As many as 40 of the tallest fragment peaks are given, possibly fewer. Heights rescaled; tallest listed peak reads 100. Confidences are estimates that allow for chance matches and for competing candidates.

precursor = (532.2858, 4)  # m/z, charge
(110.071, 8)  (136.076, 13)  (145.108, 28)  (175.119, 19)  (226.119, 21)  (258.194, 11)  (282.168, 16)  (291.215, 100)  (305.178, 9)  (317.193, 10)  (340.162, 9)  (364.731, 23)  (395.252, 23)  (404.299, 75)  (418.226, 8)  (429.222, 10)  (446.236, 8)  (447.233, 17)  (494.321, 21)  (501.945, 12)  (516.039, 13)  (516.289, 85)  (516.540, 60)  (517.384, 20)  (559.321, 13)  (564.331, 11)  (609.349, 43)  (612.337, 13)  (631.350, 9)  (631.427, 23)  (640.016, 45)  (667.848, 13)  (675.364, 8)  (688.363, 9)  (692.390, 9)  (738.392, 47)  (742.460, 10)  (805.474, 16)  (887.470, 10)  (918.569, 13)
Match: [iTRAQ4plex]-M[Oxidation]LK[iTRAQ4plex]DEMNK[iTRAQ4plex]EIEAAR - leaning / [iTRAQ4plex]-MLK[iTRAQ4plex]DEM[Oxidation]NK[iTRAQ4plex]EIEAAR - doubtful
From protein: Outer dense fiber protein 2 (Odf2, A3KGV1)
Organism: Mus musculus
Precursor neutral mass: 2125.114 Da
Annotation (top candidate):
(110.071, 8)(unassigned)  (136.076, 13)(unassigned)  (145.108, 28)(intact tag)  (175.119, 19)(y_1)  (226.119, 21)(unassigned)  (258.194, 11)(unassigned)  (282.168, 16)(unassigned)  (291.215, 100)(unassigned)  (305.178, 9)(unassigned)  (317.193, 10)(y_3)  (340.162, 9)(unassigned)  (364.731, 23)(unassigned)  (395.252, 23)(unassigned)  (404.299, 75)(unassigned)  (418.226, 8)(unassigned)  (429.222, 10)(unassigned)  (446.236, 8)(y_4)  (447.233, 17)(unassigned)  (494.321, 21)(unassigned)  (501.945, 12)(unassigned)  (516.039, 13)(unassigned)  (516.289, 85)(precursor-CH4SO++++)  (516.540, 60)(precursor-CH4SO++++ isotope)  (517.384, 20)(unassigned)  (559.321, 13)(y_5)  (564.331, 11)(unassigned)  (609.349, 43)(unassigned)  (612.337, 13)(y_13+++)  (631.350, 9)(unassigned)  (631.427, 23)(unassigned)  (640.016, 45)(unassigned)  (667.848, 13)(y_10++)  (675.364, 8)(unassigned)  (688.363, 9)(y_6)  (692.390, 9)(unassigned)  (738.392, 47)(unassigned)  (742.460, 10)(unassigned)  (805.474, 16)(unassigned)  (887.470, 10)(unassigned)  (918.569, 13)(unassigned)

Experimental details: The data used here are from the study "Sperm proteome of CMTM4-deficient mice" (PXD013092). The sample was sourced from Mus musculus. Conditions of this sample: material: sperm; itraq mix: Cmtm4 knockout and wild type. Digestion enzyme: trypsin. The experiment used Q Exactive as its mass spectrometer.